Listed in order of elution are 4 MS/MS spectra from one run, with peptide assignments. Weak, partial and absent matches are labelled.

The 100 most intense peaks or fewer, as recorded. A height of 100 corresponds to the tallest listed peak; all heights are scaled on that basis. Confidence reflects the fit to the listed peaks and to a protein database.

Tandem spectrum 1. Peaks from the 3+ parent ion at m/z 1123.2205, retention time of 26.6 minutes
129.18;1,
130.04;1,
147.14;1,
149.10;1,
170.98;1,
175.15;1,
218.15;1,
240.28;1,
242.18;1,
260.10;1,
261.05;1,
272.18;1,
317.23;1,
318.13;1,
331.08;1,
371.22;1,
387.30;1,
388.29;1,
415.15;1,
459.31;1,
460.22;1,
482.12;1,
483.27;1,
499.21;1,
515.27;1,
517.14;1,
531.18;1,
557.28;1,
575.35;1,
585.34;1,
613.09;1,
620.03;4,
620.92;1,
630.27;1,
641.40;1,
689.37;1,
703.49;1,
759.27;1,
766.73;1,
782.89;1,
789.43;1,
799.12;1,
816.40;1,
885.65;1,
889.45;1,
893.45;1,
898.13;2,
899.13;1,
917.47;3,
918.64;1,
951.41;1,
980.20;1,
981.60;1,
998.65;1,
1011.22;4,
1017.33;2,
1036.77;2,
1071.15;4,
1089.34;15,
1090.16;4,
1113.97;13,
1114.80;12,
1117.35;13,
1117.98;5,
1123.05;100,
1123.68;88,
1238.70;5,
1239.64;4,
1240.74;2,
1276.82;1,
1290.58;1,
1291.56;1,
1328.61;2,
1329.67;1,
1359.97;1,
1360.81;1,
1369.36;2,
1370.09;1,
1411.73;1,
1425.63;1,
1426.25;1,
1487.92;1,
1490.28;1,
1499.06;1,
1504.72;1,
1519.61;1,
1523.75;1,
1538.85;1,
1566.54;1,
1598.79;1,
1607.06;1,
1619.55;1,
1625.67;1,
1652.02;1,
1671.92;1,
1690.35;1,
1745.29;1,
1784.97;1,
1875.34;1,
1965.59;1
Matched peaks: 175.15 y1+ +R, 272.18 y2+ +P, 789.43 y6+, 898.13 y15++, 1011.22 y17++ +PE, 1089.34 y19++ +GV, 1369.36 y24++, 1036.77 y28+++, 260.10 b2+ +MQ, 331.08 b3+ +A, 388.29 b4+ +G, 517.14 b5+ +E, 630.27 b6+ +I, 816.40 b8+ +GE, 242.18 b2-H2O+, 371.22 b4-NH3+, 499.21 b5-H2O+, 1328.61 b13-H2O+, 1329.67 b13-H2O+ iso1
Candidate: MQAGEIGEMKDGVPEGTQLQAHRNPTYRPR as its M+1 isotope (confidence 90%)
Theoretical neutral mass: 3365.6357 Da
Organism: Mus musculus

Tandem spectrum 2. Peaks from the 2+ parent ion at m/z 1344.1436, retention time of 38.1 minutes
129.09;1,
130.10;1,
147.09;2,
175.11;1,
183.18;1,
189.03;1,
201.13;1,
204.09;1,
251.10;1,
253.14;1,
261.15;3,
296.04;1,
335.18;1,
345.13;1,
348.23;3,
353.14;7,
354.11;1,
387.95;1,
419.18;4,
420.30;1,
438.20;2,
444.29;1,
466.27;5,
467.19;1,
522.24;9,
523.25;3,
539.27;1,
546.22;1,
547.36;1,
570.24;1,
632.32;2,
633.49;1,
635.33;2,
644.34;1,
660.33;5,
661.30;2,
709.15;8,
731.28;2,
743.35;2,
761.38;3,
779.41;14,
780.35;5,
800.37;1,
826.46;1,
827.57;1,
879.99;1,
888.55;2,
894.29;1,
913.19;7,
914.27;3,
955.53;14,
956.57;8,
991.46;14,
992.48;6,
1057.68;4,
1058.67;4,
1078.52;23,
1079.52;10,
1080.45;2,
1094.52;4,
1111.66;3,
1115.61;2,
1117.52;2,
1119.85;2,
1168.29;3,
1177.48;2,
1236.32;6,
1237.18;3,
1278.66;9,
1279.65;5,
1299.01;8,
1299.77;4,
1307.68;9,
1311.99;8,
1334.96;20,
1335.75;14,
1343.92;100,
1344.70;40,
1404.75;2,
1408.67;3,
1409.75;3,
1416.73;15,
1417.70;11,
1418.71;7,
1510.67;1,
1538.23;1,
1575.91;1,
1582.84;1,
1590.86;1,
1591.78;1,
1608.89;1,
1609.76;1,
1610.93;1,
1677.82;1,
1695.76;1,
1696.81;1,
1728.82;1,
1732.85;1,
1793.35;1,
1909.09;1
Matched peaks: 147.09 y1+ +K, 204.09 y2+ +G, 261.15 y3+ +G, 348.23 y4+ +S, 419.18 y5+ +A, 522.24 y6+ +C, 635.33 y7+ +L, 779.41 y9+ +GS, 894.29 y10+ +D, 991.46 y11+ +P, 1078.52 y12+ +S, 1177.48 y13+ +V, 1278.66 y14+ +T, 1111.66 y23++, 1168.29 y24++ +I, 353.14 b3+ +TNH, 466.27 b4+ +I, 523.25 b5+ +G, 660.33 b6+ +H, 761.38 b7+ +T, 1094.52 b10+ +GYL, 1409.75 b13+ +N(deam)TV, 1510.67 b14+ +T, 1696.81 b16+ +VS, 129.09 y1-H2O+, 335.18 b3-H2O+, 743.35 b7-H2O+, 800.37 b8-H2O+, 1591.78 b15-H2O+, 438.20 a4+, 632.32 a6+, 1334.96 precursor-H2O++, 354.11 b3+ iso1, 420.30 y5+ iso1, 467.19 b4+ iso1, 661.30 b6+ iso1, 780.35 y9+ iso1, 992.48 y11+ iso1, 1079.52 y12+ iso1, 1279.65 y14+ iso1
Candidate: TNHIGHTGYLN(deam)TVTVSPDGSLCASGGK (confidence 85%); other (confidence 15%)
Theoretical neutral mass: 2686.2657 Da
Organism: Mus musculus

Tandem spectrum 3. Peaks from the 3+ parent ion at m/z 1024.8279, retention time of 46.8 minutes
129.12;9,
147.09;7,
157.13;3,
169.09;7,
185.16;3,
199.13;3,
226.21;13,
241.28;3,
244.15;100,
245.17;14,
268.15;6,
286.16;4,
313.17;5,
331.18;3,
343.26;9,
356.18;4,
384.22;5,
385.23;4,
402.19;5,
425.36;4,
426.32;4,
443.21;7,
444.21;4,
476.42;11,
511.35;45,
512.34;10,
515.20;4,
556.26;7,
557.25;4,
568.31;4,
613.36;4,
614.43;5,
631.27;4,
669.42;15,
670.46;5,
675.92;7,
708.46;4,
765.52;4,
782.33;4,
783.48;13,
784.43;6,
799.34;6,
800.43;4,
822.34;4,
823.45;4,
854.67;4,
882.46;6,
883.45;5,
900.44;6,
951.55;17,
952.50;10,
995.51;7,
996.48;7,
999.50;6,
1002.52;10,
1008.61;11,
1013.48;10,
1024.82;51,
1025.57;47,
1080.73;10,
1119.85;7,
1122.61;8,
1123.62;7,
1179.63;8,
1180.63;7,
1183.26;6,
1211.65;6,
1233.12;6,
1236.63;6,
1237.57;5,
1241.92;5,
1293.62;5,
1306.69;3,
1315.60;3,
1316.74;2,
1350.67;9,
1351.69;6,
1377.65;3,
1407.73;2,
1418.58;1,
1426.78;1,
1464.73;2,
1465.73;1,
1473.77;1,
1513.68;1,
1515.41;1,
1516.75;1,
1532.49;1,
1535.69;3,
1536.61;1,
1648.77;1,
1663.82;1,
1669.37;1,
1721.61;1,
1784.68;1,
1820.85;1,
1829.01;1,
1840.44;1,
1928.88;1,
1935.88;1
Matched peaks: 147.09 y1+ +K, 244.15 y2+ +P, 343.26 y3+ +V, 511.35 y5+ +PA, 669.42 y7+ +GT, 783.48 y8+ +N, 951.55 y10+ +PA, 476.42 y10++, 1008.61 y11+ +G, 1122.61 y13+ +GG, 1179.63 y14+ +G, 1236.63 y15+ +G, 1293.62 y16+ +G, 1350.67 y17+ +G, 675.92 y17++, 1928.88 y23+, 185.16 b2+ +AI, 356.18 b4+ +NG, 443.21 b5+ +S, 631.27 b7+ +MG, 129.12 y1-H2O+, 226.21 y2-H2O+, 765.52 y8-H2O+, 426.32 b5-NH3+, 556.26 b6-H2O+, 613.36 b7-H2O+, 157.13 a2+, 512.34 y5+ iso1, 670.46 y7+ iso1, 784.43 y8+ iso1, 952.50 y10+ iso1, 1180.63 y14+ iso1, 1237.57 y15+ iso1, 1351.69 y17+ iso1
Candidate: AINGSMGP(ox)ATLNTSSSSEGGGGGGGPANGTPAVPK as its M+1 isotope (confidence 40%); AINGSM(ox)GPATLNTSSSSEGGGGGGGPANGTPAVPK as its M+1 isotope (confidence 30%); AIN(deam)GSM(ox)GPATLNTSSSSEGGGGGGGPANGTPAVPK (confidence 15%); other (confidence 15%)
Organism: Mus musculus

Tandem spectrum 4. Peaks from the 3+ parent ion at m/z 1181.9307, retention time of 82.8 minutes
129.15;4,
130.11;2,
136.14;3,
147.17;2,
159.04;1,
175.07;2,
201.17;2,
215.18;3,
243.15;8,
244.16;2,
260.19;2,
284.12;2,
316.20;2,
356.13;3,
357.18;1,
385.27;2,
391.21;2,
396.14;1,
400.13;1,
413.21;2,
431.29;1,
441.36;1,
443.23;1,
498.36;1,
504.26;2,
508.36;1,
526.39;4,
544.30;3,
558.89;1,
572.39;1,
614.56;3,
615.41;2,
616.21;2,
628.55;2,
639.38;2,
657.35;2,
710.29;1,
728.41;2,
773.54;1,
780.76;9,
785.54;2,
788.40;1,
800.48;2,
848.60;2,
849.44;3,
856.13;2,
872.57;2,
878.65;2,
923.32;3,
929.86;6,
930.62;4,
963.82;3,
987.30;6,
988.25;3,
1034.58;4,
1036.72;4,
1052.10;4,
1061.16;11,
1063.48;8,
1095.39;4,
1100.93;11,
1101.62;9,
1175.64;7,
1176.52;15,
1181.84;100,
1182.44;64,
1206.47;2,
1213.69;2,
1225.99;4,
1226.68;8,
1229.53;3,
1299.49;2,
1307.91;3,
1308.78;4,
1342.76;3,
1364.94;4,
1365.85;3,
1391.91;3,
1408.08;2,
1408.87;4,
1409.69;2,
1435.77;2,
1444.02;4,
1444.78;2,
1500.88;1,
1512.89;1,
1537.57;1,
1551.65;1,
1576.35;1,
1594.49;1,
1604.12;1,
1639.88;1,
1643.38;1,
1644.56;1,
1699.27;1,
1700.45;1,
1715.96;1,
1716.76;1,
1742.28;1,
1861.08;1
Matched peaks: 147.17 y1+ +K, 260.19 y2+ +L, 391.21 y3+ +M, 431.29 y7++, 558.89 y9++ +RV, 780.76 y14++, 987.30 y18++, 1101.62 y20++ +EV, 1226.68 y22++ +HL, 872.57 y23+++ +Y, 1408.87 y25++ +SN, 1500.88 y27++ +IA, 1551.65 y28++ +T, 1034.58 y28+++, 1063.48 y29+++ +S, 243.15 b2+ +IE, 356.13 b3+ +I, 443.23 b4+ +S, 544.30 b5+ +T, 657.35 b6+ +I, 728.41 b7+ +A, 1229.53 b11+, 1342.76 b12+ +L, 1391.91 b26++, 1512.89 b28++ +IQ(deam), 1052.10 b29+++ +E, 129.15 y1-H2O+, 1213.69 y10-H2O+, 526.39 b5-H2O+, 639.38 b6-H2O+, 215.18 a2+, 136.14 immonium Y
Candidate: IEISTIASNYHLEVNPSDAGNSDRVVIQ(deam)EMLK (confidence 90%)
Theoretical neutral mass: 3542.7563 Da
Organism: Mus musculus

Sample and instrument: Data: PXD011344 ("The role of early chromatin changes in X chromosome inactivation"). The sample material stems from Mus musculus. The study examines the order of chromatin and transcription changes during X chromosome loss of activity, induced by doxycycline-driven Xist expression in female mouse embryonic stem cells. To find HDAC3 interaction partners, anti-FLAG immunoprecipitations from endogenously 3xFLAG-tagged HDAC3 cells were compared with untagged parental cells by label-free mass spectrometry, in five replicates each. Digest: trypsin. For these measurements the instrument was Orbitrap Fusion and fragmentation was done by HCD. Fragment tolerance: 0.5 m/z.